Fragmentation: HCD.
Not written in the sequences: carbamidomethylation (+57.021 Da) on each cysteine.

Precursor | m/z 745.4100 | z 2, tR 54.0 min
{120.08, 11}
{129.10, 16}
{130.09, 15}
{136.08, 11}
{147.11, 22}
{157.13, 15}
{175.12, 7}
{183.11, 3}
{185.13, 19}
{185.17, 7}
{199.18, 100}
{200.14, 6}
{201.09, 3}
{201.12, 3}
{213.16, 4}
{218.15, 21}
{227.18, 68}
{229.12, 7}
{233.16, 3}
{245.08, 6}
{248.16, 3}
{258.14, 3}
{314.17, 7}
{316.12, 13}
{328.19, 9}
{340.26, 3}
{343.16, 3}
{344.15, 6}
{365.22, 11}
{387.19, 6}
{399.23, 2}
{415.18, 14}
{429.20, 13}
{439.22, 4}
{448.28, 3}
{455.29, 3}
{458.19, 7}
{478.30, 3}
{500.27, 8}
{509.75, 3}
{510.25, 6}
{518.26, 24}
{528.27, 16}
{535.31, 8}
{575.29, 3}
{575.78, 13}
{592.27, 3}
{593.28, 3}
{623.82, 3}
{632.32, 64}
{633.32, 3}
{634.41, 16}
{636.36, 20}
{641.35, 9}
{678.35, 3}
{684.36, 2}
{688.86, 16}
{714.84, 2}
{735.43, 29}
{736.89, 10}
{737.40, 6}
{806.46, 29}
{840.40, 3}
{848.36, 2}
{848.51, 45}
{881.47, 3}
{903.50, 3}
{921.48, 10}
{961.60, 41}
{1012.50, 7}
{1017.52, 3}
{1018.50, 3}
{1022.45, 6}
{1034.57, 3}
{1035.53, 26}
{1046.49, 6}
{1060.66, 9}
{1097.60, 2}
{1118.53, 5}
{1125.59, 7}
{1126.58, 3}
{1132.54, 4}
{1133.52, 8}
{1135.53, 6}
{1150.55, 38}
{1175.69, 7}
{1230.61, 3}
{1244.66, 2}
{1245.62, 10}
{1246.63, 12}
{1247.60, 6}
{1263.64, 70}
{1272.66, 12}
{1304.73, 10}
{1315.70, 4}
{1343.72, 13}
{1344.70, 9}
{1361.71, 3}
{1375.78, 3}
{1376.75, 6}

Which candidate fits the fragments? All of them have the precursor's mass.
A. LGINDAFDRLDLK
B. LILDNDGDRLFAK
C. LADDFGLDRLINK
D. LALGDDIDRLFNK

Option B. Matches among the b and y ions: 4 for A, 21 for B, 5 for C and 4 for D.

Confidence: confident
Identified fragments:
m/z 147.11: y1
m/z 218.15: y2
m/z 365.22: y3
m/z 478.30: y4
m/z 634.41: y5
m/z 806.46: y7
m/z 921.48: y8
m/z 1035.53: y9
m/z 518.26: y9^2
m/z 1150.55: y10
m/z 575.78: y10^2
m/z 1263.64: y11
m/z 632.32: y11^2
m/z 688.86: y12^2
m/z 227.18: b2
m/z 340.26: b3
m/z 455.29: b4
m/z 684.36: b6
m/z 1012.50: b9
m/z 1125.59: b10
m/z 1272.66: b11
m/z 129.10: y1-18
m/z 130.09: y1-17
m/z 200.14: y2-18
m/z 201.12: y2-17
m/z 1017.52: y9-18
m/z 1018.50: y9-17
m/z 509.75: y9-17^2
m/z 1132.54: y10-18
m/z 1133.52: y10-17
m/z 1245.62: y11-18
m/z 199.18: a2
m/z 1097.60: a10
m/z 736.89: parent-17^2
m/z 229.12: internal LD
m/z 343.16: internal LDN
m/z 458.19: internal LDND
m/z 120.08: imm(F)
m/z 1246.63: y11-18+i
Likely also present: IAEDVIIVTSSLTK, charge 2, m/z 744.93; its peaks: b2 185.13, y2 248.16, b3 314.17, b4 429.20, y4 448.28, b5 528.27, y5 535.31, y6 636.36, b6 641.35, y7 735.43, y8 848.51, y9 961.60, y10 1060.66, y11 1175.69, y12 1304.73